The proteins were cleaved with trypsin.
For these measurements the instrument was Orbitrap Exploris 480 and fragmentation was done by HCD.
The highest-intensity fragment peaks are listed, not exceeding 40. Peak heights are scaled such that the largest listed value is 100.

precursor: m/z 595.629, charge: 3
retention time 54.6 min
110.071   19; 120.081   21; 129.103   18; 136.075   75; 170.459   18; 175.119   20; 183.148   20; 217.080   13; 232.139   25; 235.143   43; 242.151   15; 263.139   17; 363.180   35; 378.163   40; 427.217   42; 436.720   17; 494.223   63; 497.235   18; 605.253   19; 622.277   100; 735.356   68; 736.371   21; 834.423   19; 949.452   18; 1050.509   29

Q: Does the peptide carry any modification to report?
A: No, nothing to report.

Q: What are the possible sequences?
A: YVDFPITDVLQMMGR
Match confidence: good
Next best: -

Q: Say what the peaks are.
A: 120.081 (immonium F), 136.075 (immonium Y), 175.119 (y1), 217.080 (internal TD), 232.139 (y2), 235.143 (a2), 263.139 (b2), 363.180 (y3), 378.163 (b3), 427.217 (internal PITD), 494.223 (y4), 605.253 (y5-NH3), 622.277 (b5), 735.356 (y6), 834.423 (y7), 949.452 (y8), 1050.509 (b9)

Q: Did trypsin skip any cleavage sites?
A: Zero.

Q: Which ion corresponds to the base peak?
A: The ion b5 accounts for m/z 622.277: the first 5 residues (YVDFP), charge 1+.

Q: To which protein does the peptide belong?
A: Activating signal cointegrator 1 complex subunit 3 (ASCC3, Q8N3C0), residues 1675 to 1689.